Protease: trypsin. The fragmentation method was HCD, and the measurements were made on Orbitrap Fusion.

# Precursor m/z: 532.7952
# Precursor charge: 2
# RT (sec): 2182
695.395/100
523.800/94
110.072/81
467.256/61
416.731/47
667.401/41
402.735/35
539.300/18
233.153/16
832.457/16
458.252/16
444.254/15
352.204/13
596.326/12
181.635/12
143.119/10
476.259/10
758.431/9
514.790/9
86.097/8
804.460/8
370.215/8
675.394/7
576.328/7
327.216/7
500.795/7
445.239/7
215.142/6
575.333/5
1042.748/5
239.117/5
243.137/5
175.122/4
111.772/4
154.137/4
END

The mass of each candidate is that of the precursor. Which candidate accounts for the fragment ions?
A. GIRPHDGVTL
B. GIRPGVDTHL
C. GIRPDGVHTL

The answer is C. Matching b and y ions: 5 for A, 4 for B and 9 for C.

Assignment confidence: very strong, 99%
Identified fragments: {"b7": 695.40, "precursor-18^2": 523.80, "immonium H": 110.07, "b9^2": 467.26, "b8^2": 416.73, "a7": 667.40, "b5": 539.30, "y2": 233.15, "b8": 832.46, "b9-18^2": 458.25, "y3-18": 352.20, "b6": 596.33, "a2": 143.12, "immonium L/I": 86.10, "a8": 804.46, "y3": 370.22, "b3": 327.22, "y2-18": 215.14, "internal-HT": 239.12}